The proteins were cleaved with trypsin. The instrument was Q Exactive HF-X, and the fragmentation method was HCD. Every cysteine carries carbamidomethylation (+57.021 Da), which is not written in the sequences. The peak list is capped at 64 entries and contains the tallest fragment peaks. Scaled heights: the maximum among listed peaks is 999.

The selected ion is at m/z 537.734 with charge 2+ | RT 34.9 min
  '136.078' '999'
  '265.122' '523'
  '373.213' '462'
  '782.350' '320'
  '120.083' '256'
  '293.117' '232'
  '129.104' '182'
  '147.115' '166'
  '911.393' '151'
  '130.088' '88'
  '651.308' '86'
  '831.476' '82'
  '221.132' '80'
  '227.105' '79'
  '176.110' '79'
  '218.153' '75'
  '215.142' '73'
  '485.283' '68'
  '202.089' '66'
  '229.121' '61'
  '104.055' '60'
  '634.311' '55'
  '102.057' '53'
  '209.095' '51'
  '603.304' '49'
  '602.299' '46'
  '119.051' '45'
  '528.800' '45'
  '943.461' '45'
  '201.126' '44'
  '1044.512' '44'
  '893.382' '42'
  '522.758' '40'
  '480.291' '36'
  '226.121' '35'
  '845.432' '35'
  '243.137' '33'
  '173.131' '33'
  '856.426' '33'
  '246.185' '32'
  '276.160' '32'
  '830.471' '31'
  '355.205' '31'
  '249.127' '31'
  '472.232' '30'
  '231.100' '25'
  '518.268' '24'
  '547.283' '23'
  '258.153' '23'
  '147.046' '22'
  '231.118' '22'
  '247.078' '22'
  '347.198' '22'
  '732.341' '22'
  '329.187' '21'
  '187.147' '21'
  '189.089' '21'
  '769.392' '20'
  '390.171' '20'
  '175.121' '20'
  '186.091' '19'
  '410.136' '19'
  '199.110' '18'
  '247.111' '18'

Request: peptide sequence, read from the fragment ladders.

Precursor (2+) at m/z 537.734: neutral mass 1073.453 Da.

y series | from C-terminus | start H2O + H+ (19.018):
y1 147.115: +128.097 = K
y2 276.160: +129.045 = E
y3 373.213: +97.053 = P
y5 651.308: +278.095 = a gap that could be D + Y, or F + M, or M + M(+15.99)
y6 782.350: +131.042 = M
y7 911.393: +129.043 = E
Mass difference, last y ion to MH+: 163.07 = Y

Partial sequence: YEM<gap 278.095>PEK.

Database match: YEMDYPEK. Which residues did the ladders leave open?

Gap 278.095 -> DY (278.090)
The whole peptide comes to 1073.438 Da, against 1073.453 measured.

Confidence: 99%
Interpreted peaks:
Imm-Y: 136.078
a2: 265.122
y3: 373.213
y6: 782.350
b2: 293.117
y1-H2O: 129.104
y1: 147.115
y7: 911.393
y1-NH3: 130.088
y5: 651.308
internal PE: 227.105
Imm-M: 104.055
Imm-E: 102.057
internal PE-H2O: 209.095
y7-H2O: 893.382
y2: 276.160
y3-H2O: 355.205
y4-H2O: 518.268
internal MD: 247.078
internal YPE: 390.171
internal PE-CO: 199.110